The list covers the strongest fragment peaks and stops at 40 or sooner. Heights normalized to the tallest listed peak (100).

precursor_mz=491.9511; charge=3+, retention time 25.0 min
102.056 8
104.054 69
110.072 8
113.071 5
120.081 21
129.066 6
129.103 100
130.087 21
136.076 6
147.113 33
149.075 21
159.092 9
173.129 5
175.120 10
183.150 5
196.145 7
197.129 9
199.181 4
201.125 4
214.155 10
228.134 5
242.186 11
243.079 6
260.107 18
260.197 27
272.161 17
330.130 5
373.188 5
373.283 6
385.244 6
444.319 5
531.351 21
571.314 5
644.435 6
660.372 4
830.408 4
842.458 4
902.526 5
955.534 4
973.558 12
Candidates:
1. MQIKAEEISAIIK, 0.99
Modified residues: none
Calculated mass: 1472.8273 Da
Matched intensity: 73%
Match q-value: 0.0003
Protein match: ATP synthase subunit alpha (atpA, A0A0K2G725)
Taxon: Nitrospira moscoviensis
Observed mass: 1472.831 Da
Stretches of unproven order: M1-Q2
Fragment matches: 102.06 = E immonium, 104.05 = M immonium, 129.10 = y1-H2O+, 130.09 = y1-NH3+, 147.11 = y1+, 173.13 = internal-IS-CO, 201.13 = internal-IS, 242.19 = y2-H2O+, 243.08 = b2-NH3+, 260.11 = b2+, 260.20 = y2+, 272.16 = internal-ISA, 330.13 = internal-AEE, 373.19 = b3+, 373.28 = y3+, 385.24 = internal-ISAI, 444.32 = y4+, 531.35 = y5+, 644.44 = y6+, 830.41 = b7+, 902.53 = y8+, 973.56 = y9+

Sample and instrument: The sample was obtained from Nitrospira moscoviensis. Experimental condition: strain: M-1; genome: NZ_CP011801.1; material: cells; medium: NOB mineral salts medium with nitrite; setting: membrane bioreactor, steady state; extract: membrane protein fraction (DDM solubilised). The enzyme used for digestion was trypsin. Data were collected on Q Exactive.